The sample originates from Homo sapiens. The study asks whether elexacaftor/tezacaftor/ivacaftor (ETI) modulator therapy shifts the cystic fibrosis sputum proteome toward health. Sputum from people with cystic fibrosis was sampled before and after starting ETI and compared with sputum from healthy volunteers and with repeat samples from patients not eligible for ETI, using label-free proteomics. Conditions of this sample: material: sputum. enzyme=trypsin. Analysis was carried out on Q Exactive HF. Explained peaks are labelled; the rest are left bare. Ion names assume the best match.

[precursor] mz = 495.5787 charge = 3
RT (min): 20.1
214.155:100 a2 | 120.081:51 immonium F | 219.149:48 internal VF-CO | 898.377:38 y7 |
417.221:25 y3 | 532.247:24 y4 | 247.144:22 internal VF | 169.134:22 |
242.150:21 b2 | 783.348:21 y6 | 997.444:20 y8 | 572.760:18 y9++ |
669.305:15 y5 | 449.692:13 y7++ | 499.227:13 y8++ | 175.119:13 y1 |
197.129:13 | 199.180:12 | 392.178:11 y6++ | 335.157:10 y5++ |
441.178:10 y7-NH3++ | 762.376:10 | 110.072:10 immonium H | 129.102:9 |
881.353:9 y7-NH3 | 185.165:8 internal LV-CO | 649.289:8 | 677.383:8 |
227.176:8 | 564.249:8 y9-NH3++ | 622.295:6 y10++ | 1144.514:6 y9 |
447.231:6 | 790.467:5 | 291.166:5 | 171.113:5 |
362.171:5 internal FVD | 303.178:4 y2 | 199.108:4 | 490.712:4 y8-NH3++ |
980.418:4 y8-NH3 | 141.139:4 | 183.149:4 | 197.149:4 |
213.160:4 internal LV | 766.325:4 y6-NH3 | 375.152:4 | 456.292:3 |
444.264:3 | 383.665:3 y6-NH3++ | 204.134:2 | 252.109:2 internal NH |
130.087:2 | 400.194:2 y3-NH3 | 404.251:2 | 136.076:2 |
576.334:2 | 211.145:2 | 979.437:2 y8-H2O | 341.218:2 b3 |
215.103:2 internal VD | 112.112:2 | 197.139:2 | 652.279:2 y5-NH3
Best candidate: (cam)-ALVFVDNHDNQR (0.70)
Measured neutral mass: 1483.714 Da